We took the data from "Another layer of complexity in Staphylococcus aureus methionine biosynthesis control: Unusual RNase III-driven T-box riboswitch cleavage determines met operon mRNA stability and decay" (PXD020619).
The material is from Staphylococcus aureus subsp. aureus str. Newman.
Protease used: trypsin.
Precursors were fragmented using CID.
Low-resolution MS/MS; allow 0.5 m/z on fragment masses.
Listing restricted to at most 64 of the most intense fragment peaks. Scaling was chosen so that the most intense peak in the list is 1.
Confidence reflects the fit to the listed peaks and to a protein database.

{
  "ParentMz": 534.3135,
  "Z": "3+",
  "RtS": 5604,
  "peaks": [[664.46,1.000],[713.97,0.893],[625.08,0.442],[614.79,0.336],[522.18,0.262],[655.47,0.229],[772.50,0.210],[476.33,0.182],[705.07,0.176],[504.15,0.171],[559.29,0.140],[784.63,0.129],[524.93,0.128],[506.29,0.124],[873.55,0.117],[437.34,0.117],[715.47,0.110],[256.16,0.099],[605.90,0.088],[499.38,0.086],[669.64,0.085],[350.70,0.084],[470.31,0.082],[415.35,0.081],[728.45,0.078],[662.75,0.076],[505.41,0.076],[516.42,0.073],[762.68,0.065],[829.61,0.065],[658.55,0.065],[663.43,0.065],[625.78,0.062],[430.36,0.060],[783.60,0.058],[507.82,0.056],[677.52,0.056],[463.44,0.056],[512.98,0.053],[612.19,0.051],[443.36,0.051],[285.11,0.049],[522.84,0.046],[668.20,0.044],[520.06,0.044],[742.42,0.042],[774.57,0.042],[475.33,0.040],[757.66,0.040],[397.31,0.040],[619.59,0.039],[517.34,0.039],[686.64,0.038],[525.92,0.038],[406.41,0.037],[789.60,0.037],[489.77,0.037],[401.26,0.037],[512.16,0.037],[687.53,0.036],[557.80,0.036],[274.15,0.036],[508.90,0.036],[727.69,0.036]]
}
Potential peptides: {"SSVVNKLTGGVEGLLK": "confident, 99%"}
Mods: none
Monoisotopic mass: 1599.9196 Da
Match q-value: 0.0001
Neutral mass: 1599.919 Da
Residues the ladder does not order: V4-L7, G13-K16
Peak labels:
ion	m/z
b3-H2O	256.16
b3	274.15
b8^2+	415.35
y4	430.36
y9^2+	437.34
b5-NH3 or y14-H2O^3+	470.31
y14^3+	476.33
b11^2+	522.18
y5	559.29
b13-H2O^2+ or y12-H2O^2+	605.90
b13^2+ or y12^2+	614.79
y13-H2O^2+	655.47
y6	658.55
y13^2+	664.46
y14-H2O^2+	705.07
y14^2+	713.97
y7	715.47
b7	728.45
y15^2+	757.66
y8	772.50
b8	829.61
y9	873.55